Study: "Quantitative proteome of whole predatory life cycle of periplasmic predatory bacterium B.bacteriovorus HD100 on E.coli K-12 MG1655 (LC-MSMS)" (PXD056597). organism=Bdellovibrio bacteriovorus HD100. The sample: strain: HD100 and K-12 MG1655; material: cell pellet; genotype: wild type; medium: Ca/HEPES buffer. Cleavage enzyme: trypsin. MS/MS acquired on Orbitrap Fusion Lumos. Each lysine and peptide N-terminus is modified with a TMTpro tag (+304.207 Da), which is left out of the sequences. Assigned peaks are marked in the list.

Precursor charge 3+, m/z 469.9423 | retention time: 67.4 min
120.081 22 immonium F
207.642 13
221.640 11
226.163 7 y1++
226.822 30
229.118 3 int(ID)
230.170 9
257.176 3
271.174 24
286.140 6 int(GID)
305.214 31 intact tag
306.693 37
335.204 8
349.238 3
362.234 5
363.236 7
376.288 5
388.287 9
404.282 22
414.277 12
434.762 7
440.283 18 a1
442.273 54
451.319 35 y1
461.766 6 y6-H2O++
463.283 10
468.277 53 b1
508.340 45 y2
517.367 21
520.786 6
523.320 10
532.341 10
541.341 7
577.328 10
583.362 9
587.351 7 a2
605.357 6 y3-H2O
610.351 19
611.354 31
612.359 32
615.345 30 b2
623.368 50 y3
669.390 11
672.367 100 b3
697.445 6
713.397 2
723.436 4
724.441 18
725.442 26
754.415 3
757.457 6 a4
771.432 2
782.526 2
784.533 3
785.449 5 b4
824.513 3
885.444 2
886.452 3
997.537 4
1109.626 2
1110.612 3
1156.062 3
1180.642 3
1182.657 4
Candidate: YFGIDGK [high]; alternatively YFGLDGK [very low]
Modifications: only the fixed ones
Theoretical neutral mass: 1406.8055 Da
Precursor error: -0.3 ppm
Bonds covered: 6 of 6
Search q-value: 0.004
Residues the ladder does not order: none